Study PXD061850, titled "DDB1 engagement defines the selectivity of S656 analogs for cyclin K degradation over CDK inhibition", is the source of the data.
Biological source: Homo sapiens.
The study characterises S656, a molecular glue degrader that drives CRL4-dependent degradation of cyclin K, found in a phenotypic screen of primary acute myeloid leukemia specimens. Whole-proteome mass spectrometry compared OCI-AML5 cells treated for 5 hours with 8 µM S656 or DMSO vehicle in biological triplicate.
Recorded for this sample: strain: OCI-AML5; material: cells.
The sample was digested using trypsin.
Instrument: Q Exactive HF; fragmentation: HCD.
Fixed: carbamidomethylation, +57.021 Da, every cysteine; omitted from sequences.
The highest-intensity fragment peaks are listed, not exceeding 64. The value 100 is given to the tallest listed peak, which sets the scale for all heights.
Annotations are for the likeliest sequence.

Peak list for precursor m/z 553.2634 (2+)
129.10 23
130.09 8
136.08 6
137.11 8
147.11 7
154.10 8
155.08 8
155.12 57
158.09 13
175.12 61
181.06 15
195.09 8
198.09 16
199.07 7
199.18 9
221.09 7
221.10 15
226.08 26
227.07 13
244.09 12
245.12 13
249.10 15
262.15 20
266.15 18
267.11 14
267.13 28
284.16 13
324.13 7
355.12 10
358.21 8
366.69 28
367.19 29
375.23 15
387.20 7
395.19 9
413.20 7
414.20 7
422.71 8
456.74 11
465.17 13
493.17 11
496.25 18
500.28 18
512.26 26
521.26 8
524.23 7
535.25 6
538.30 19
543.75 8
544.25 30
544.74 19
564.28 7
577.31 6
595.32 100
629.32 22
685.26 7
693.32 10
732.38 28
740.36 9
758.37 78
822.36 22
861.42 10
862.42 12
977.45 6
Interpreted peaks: 175.12 is y1 +R, 262.15 is y2 +S, 375.23 is y3 +I, 538.30 is y4 +Y, 595.32 is y5 +G, 732.38 is y6 +H, 366.69 is y6^2, 861.42 is y7 +E, 244.09 is b2 +QD, 158.09 is y1-17, 245.12 is y2-17, 358.21 is y3-17, 521.26 is y4-17, 577.31 is y5-18, 226.08 is b2-18, 227.07 is b2-17, 355.12 is b3-18, 493.17 is b4-17, 543.75 is parent-18^2, 195.09 is internal-HG, 221.09 is internal-GY, 249.10 is internal-EH-18, 267.11 is internal-EH, 324.13 is internal-EHG, 136.08 is imm(Y), 367.19 is y6^2 M+1, 544.25 is parent-18^2 M+1, 862.42 is y7 M+1
ID: QDEHGYISR via the M+1 peak
Assignment confidence: highly likely, 90%
Formula: C46H69N15O17
Theoretical neutral mass: 1103.4996 Da
Explained intensity: 49%
Backbone bonds with an ion: 7 of 8
Observed mass: 1104.512 Da (M+1 peak)
Stretches of unproven order: Q1-D2